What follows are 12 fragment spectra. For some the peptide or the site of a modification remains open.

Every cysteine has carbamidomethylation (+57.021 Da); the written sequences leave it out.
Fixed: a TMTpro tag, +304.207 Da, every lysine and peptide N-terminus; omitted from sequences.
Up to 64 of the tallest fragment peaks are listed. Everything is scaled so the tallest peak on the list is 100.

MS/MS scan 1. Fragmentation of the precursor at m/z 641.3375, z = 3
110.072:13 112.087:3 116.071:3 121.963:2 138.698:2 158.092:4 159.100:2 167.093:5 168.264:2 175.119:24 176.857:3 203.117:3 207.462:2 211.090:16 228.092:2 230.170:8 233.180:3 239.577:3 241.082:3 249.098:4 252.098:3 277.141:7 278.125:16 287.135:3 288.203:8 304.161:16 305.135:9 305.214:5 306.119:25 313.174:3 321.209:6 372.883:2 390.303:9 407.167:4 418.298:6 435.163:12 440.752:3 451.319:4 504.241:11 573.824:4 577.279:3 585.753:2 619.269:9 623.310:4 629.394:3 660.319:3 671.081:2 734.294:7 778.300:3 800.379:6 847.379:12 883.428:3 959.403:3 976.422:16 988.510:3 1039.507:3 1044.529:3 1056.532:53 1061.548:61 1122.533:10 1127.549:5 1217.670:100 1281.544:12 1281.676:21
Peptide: no confident match

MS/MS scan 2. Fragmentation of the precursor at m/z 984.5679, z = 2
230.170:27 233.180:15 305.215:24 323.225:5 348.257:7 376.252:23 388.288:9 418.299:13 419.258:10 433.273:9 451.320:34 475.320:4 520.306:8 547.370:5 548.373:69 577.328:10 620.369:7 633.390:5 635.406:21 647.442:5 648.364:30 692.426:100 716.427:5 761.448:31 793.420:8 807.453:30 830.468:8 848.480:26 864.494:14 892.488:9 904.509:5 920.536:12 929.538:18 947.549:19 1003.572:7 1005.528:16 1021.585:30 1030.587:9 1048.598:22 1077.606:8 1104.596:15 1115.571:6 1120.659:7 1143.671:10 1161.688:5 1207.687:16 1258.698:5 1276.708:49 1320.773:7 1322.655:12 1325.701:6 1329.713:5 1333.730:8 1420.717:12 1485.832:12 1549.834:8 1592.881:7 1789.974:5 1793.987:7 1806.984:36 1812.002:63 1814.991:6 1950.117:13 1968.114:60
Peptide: unassigned

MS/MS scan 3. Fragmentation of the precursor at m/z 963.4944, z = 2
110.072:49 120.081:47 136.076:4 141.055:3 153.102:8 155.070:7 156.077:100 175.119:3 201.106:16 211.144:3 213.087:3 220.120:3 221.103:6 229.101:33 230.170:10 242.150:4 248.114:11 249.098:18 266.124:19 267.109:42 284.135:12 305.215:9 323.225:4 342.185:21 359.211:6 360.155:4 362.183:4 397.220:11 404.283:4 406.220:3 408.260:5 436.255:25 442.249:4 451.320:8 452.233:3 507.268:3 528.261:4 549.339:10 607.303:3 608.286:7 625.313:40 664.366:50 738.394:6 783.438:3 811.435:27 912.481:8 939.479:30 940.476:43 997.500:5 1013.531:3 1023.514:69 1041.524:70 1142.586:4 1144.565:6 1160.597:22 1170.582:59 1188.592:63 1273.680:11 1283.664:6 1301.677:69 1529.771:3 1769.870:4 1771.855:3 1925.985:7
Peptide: no peptide assigned

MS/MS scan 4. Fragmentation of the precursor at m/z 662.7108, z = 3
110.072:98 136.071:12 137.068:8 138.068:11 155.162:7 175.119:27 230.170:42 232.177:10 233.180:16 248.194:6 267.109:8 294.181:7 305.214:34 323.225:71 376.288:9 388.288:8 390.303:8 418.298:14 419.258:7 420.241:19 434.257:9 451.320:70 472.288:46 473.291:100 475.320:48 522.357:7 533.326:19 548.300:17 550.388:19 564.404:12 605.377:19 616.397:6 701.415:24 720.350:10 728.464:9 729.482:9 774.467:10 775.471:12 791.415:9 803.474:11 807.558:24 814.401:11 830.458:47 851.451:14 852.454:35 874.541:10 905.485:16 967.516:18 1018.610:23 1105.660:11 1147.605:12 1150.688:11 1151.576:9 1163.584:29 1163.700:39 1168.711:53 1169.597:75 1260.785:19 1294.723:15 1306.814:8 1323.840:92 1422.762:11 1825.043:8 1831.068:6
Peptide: unidentified

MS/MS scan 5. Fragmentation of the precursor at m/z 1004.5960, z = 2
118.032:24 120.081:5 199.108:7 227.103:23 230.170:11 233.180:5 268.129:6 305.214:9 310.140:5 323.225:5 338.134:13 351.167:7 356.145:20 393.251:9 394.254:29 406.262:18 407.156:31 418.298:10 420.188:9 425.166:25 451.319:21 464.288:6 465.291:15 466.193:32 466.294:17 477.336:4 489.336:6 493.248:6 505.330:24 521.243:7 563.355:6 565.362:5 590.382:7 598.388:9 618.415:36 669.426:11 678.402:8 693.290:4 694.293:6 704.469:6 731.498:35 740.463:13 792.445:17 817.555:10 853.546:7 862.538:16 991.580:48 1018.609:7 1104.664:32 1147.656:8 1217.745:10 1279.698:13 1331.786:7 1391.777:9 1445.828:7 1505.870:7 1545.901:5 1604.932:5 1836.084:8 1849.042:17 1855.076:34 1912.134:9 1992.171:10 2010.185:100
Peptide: unknown

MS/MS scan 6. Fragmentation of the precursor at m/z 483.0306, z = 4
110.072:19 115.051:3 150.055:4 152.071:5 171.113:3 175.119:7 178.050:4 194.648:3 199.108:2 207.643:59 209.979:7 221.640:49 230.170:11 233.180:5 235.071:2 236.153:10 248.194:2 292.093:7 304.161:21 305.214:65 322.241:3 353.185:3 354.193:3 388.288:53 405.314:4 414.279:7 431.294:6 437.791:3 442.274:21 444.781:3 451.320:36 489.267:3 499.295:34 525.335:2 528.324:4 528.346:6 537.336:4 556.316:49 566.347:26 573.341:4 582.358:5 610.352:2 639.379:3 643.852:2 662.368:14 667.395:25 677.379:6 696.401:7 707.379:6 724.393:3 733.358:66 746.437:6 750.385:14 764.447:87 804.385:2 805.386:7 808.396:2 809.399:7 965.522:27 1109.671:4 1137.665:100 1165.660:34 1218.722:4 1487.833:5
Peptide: HKADAMTDK
Confidence: low, 60%
Alternatives: anything else (low, 40%)
Annotated peaks:
- whole tag, 305.21
- b(1)++, 221.64
- y(1)+, 451.32
- y(2)+, 566.35
- y(3)+, 667.40
- b(1)+, 442.27
- immonium H, 110.07
- a(1)+, 414.28
- y(8)+, 1487.83
- b(2)++, 437.79

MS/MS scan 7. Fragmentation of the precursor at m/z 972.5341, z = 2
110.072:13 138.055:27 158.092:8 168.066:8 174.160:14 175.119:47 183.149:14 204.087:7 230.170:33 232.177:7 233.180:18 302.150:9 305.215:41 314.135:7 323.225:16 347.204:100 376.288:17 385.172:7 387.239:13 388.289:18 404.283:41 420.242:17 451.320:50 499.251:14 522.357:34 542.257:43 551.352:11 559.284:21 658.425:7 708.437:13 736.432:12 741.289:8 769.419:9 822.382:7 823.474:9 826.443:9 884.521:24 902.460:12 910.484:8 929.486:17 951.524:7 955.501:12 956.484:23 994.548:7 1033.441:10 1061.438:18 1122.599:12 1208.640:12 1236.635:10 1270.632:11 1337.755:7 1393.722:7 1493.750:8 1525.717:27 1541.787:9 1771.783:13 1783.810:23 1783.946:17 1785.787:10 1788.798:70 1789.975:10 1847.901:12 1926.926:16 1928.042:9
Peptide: none found

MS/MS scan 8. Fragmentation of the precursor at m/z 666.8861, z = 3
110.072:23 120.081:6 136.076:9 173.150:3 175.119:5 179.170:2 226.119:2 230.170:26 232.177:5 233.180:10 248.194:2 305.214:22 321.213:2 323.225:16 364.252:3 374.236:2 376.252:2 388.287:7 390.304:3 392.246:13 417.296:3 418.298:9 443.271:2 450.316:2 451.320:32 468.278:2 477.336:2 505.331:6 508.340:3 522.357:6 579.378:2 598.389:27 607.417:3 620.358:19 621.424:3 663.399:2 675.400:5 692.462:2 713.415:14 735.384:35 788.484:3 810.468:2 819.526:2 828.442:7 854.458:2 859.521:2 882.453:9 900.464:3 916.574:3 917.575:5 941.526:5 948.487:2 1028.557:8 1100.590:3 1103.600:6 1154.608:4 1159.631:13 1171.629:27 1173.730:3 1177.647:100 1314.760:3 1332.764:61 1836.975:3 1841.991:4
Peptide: unknown

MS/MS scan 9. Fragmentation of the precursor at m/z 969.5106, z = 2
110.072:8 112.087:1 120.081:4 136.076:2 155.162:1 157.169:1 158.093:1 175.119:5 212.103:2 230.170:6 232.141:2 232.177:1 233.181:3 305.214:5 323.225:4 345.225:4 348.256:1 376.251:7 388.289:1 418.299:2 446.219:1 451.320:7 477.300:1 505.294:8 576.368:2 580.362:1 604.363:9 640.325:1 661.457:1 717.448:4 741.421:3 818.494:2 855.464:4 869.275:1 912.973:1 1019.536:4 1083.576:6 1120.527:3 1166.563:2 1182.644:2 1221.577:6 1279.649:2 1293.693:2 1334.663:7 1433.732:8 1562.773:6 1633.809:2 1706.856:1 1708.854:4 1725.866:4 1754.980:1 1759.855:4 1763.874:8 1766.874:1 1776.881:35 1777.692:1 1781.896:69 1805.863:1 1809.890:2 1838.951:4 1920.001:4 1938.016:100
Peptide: not identified

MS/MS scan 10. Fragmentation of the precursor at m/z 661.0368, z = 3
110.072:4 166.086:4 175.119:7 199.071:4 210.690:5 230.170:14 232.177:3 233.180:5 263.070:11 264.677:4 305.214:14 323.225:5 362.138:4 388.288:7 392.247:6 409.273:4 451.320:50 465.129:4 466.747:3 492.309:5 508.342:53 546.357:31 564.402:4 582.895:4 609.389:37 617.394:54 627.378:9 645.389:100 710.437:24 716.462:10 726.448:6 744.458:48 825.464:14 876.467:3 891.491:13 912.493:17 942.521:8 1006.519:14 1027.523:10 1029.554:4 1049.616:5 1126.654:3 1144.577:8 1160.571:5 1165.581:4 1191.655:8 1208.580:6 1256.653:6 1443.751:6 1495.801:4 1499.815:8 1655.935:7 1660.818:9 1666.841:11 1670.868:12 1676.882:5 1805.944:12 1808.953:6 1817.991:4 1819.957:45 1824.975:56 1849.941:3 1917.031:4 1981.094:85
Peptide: NNENRPVSVESK
Confidence: low, 45%
Alternatives: anything else (low, 55%)
Annotated peaks:
- precursor+, 1981.09
- y(1)+, 451.32
- whole tag, 305.21
- b(10)+, 1443.75
- y(7)+, 1049.62
- b(5)++, 466.75

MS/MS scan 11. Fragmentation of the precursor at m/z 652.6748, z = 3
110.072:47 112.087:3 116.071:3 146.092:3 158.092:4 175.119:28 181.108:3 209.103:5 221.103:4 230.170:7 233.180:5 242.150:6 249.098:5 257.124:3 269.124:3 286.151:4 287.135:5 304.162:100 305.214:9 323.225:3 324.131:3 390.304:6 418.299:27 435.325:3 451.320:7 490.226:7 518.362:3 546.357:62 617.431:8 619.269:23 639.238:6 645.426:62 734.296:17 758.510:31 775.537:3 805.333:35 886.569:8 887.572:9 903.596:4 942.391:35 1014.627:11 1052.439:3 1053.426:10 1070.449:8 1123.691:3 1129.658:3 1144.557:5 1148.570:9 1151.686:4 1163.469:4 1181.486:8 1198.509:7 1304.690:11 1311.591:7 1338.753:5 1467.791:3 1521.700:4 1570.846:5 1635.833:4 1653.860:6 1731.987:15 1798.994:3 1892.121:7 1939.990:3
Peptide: unidentified

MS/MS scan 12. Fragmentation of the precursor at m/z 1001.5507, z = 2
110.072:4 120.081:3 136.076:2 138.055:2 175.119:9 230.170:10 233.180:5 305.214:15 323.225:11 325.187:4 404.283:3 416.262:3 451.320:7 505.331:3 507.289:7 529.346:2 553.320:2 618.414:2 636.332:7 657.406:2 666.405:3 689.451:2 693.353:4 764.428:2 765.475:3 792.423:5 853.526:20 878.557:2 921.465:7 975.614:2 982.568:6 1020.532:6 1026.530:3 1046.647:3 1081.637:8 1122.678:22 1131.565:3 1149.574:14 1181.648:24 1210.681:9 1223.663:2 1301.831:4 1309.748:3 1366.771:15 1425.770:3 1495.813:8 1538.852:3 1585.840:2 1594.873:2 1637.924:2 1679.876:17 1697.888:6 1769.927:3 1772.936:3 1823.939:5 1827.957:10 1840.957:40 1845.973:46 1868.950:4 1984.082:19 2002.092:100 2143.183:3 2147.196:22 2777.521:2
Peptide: none found

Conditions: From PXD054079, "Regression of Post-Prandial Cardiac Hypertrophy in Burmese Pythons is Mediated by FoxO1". The material is from Python bivittatus. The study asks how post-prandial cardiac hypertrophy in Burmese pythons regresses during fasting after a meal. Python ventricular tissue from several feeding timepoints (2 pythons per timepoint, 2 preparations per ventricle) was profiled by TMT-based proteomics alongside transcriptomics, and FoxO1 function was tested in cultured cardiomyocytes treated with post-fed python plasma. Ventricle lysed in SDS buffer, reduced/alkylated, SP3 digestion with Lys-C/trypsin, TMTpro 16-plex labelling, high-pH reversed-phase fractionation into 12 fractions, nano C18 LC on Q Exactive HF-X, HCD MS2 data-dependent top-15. Enzyme used for proteolysis: trypsin. Spectra were acquired on Q Exactive HF-X. Multiply charged fragments may be listed at their singly charged m/z, since the data were charge-deconvoluted.